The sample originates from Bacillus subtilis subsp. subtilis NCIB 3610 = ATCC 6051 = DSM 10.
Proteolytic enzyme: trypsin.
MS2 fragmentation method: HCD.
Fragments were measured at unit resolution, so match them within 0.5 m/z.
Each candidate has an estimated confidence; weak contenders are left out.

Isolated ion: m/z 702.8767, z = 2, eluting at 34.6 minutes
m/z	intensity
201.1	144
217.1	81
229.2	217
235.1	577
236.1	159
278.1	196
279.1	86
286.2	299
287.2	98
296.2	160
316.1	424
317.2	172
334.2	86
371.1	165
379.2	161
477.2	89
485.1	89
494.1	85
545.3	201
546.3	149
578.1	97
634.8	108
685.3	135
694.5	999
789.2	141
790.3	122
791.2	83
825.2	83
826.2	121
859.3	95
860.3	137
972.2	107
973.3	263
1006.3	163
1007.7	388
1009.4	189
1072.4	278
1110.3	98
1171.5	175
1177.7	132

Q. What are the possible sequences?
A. VEGIFAAGDIREK [high, 99%]

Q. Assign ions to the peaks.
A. y_4 = 545.3, y_8 = 859.3, y_9 +F = 1006.3, b_2 +VE = 229.2, b_3 +G = 286.2, b_9 = 860.3, b_10 +I = 973.3, a_2 = 201.1, a_4 = 371.1

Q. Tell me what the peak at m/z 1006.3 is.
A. For m/z 1006.3, the assignment is y_9: the last 9 residues (FAAGDIREK), charge 1+.